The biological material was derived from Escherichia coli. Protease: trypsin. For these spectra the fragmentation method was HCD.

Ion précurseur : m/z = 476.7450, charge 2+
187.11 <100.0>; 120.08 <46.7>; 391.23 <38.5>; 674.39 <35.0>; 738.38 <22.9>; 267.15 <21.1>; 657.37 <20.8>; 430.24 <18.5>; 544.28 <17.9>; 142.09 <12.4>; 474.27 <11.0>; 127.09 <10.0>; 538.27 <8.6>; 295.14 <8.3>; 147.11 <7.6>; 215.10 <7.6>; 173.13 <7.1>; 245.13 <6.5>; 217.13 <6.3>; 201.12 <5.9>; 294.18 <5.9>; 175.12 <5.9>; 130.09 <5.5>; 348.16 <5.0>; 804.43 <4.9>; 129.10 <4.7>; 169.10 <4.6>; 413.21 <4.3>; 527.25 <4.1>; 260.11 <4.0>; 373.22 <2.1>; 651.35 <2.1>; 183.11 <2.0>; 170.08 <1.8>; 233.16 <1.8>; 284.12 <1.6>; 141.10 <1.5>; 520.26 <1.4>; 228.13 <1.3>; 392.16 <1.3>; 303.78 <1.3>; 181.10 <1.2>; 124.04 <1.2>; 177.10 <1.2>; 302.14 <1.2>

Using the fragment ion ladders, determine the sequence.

The neutral mass calculated from the precursor m/z 476.7450 and charge 2+ is 951.475 Da.

With water plus a proton (19.018) as the starting point, the y ladder from the C-terminus reads:
y1 147.11: +128.09 = K
y2 294.18: +147.07 = F
y3 391.23: +97.05 = P
y4 538.27: +147.04 = M(+15.99)
y5 651.35: +113.08 = L/I
y6 738.38: +87.03 = S
Last y -> MH+ (whole peptide): 214.10 = perhaps D + V (order unknown)

Starting from a proton (1.007), the b series reads from the N-terminus:
b2 215.10: +214.09 = perhaps D + V (order unknown)
b3 302.14: +87.04 = S

Partial sequence: [214.09]SLM(+15.99)PFK. Mass does not tell L from I, so L stands for either.

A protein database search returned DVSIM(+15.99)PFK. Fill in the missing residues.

DV weighs 214.095, for the gap of 214.09.
Total: 951.474 Da calculated, 951.475 Da from the precursor.

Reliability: very strong, 99%
Identified fragments: a2 187.11, immonium F 120.08, y3 391.23, y6-CH4SO 674.39, y6 738.38, y4-CH4SO 474.27, y4 538.27, y1 147.11, b2 215.10, int(SI-CO) 173.13, int(PF) 245.13, int(PF-CO) 217.13, int(SI) 201.12, y2 294.18, y1-NH3 130.09, int(SIM(+15.99)) 348.16, y1-H2O 129.10, y3-H2O 373.22, y5 651.35, int(SI-H2O) 183.11, b3-H2O 284.12, y4-H2O 520.26, b3 302.14